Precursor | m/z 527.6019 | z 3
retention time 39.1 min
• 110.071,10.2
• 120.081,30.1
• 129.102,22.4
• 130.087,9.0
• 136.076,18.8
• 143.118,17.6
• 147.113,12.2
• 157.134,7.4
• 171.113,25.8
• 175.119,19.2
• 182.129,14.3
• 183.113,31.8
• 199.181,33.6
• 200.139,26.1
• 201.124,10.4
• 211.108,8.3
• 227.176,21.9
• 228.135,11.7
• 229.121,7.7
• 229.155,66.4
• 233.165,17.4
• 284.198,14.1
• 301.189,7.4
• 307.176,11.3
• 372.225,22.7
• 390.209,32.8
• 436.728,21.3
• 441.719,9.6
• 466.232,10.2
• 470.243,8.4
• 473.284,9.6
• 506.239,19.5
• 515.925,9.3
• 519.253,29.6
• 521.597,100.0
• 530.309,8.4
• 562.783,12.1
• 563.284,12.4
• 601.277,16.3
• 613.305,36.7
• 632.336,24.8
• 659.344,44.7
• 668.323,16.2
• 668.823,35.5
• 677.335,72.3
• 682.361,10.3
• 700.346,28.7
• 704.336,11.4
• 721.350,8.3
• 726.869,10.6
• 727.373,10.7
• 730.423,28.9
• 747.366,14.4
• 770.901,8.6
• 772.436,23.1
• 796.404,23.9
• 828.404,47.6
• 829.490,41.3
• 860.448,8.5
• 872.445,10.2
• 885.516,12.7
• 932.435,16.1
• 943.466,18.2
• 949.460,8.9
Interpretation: QVQTLEIDLESQR plus a sodium ion in place of a proton (+21.982 Da), site not determined
Reliability: high, 90%
Fragment assignments: y1 = 175.119 | y3 = 390.209 | y4 = 519.253 | y5 = 632.336 | y6 = 747.366 | y7 = 860.448 | y8(2+) = 506.239 | y9(2+) = 562.783 | y10(2+) = 613.305 | y11(2+) = 677.335 | y12(2+) = 726.869 | b2 = 228.135 | b6 = 721.350 | b8 = 949.460 | y11-H2O(2+) = 668.323 | y11-NH3(2+) = 668.823 | b2-NH3 = 211.108 | b8-NH3 = 932.435 | a2 = 200.139 | precursor-H2O(3+) = 521.597 | y9(2+) iso1 = 563.284 | y12(2+) iso1 = 727.373

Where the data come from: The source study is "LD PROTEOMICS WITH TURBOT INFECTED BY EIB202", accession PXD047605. The sample was taken from Scophthalmus maximus. Proteins were cut into peptides with trypsin. Note that the data were acquired on Q Exactive HF with HCD fragmentation.